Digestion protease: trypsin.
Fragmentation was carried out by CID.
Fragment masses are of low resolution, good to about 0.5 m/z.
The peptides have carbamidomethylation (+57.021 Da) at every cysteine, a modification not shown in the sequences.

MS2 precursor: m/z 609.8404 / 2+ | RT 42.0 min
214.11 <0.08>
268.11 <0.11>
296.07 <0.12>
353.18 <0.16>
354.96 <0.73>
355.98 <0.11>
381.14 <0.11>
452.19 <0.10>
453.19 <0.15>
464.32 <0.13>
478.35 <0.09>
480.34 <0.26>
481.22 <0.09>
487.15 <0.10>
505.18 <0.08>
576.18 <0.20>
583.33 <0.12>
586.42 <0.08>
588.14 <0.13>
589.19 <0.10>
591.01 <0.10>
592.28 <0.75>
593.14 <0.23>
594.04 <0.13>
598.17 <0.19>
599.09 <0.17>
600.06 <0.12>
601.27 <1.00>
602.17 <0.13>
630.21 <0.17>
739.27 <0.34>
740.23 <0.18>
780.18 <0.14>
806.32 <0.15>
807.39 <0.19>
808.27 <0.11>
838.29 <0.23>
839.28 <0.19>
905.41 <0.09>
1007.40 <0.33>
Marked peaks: 505.18 (y(5)); 576.18 (y(6) +A); 739.27 (y(7) +Y); 838.29 (y(8) +V); 268.11 (b(3) +GPL); 381.14 (b(4) +I); 480.34 (b(5) +V); 487.15 (y(5)-H2O); 353.18 (a(4)); 452.19 (a(5)); 481.22 (b(5) isotope); 740.23 (y(7) isotope)
Possible peptides:
  GPLIVYATEGAK	90%
PTMs: none | Intensity explained: 25% | Backbone bonds with an ion: 5 of 11 | Observed mass: 1217.666 Da | Stretches of unproven order: G1-L3, T8-K12